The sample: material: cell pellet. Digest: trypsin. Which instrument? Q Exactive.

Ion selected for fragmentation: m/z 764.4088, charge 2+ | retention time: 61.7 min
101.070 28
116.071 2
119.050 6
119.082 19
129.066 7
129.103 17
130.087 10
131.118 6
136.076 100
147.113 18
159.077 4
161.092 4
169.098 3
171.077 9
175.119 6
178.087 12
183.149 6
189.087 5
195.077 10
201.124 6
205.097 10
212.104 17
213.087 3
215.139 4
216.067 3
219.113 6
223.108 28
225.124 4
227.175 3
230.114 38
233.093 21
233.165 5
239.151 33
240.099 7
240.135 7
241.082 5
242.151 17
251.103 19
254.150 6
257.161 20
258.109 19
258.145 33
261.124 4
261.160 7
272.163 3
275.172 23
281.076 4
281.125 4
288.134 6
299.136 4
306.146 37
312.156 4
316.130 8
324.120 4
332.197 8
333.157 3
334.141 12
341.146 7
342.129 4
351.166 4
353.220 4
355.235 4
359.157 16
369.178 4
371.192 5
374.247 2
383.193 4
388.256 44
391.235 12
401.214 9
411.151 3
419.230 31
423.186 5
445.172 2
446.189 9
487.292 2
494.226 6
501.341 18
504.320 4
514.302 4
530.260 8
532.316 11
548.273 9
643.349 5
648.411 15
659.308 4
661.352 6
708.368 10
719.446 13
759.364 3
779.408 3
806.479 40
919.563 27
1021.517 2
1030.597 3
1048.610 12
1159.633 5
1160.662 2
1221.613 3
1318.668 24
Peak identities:
m/z 147.113: y1 +K
m/z 275.172: y2 +Q
m/z 388.256: y3 +L
m/z 501.341: y4 +I
m/z 648.411: y5 +F
m/z 719.446: y6 +A
m/z 806.479: y7 +S
m/z 919.563: y8 +I
m/z 1048.610: y9 +E
m/z 251.103: b2 +YS
m/z 129.103: y1-H2O
m/z 130.087: y1-NH3
m/z 257.161: y2-H2O
m/z 258.145: y2-NH3
m/z 1030.597: y9-H2O
m/z 1159.633: y10-NH3
m/z 233.093: b2-H2O
m/z 334.141: b3-H2O
m/z 223.108: a2
m/z 254.150: int ISA-H2O
m/z 272.163: int ISA
m/z 288.134: int SAF-H2O
m/z 306.146: int SAF
m/z 332.197: int AFI
m/z 341.146: int TQE-H2O
m/z 355.235: int ILQ
m/z 359.157: int TQE
m/z 371.192: int QEI
m/z 374.247: int FIL
m/z 419.230: int ISAF
m/z 446.189: int STQE
m/z 136.076: imm. Y
Leading candidate: YSTQEISAFILQK 99%
Molecular formula: C70H110N16O22
Precursor error: +3.3 ppm
Explained intensity: 55%
Bonds covered: 10 of 12
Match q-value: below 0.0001
Precursor neutral mass: 1526.803 Da